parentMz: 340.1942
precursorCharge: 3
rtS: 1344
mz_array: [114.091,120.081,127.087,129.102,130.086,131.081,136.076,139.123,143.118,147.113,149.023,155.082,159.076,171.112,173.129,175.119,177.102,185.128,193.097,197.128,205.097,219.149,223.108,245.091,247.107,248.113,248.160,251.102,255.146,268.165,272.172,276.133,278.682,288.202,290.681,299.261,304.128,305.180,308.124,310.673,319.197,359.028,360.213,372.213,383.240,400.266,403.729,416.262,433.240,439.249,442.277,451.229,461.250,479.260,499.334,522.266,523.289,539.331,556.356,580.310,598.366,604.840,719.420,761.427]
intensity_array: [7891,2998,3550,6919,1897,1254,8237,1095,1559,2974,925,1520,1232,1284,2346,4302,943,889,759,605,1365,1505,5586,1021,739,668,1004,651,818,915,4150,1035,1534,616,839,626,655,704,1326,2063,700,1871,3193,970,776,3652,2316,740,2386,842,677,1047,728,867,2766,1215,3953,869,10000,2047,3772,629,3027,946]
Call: [Acetyl]-VASYGVKPR
Confidence in the match: very strong
Other candidates: none found
Mods: acetylation on the N-terminus
Chemical formula: C46H75N13O13
Precursor mass error: +0.0 ppm
Source protein: Complement factor B (CFB, P00751)
Residues: 300-308
Taxon: Homo sapiens
Precursor neutral mass: 1017.561 Da
Order taken from the database: none
Peaks accounted for: 175.12 = y1, 272.17 = y2, 400.27 = y3, 499.33 = y4, 556.36 = y5, 278.68 = y5²⁺, 719.42 = y6, 360.21 = y6²⁺, 403.73 = y7²⁺, 439.25 = y8²⁺, 255.15 = y2-NH3, 383.24 = y3-NH3, 539.33 = y5-NH3, 114.09 = a1, 185.13 = a2, 131.08 = internal AS-CO, 159.08 = internal AS, 223.11 = internal SY-CO, 251.10 = internal SY, 308.12 = internal SYG, 136.08 = Imm-Y

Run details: The sample was taken from Homo sapiens. The sample: clinical group: histologically normal; time: adult; material: ovary; extract: SDS-PAGE gel protein fractionation; method: gel fractionation, LTQ Orbitrap Elite; fraction: 09. For digestion, trypsin was used. Frag. method: HCD.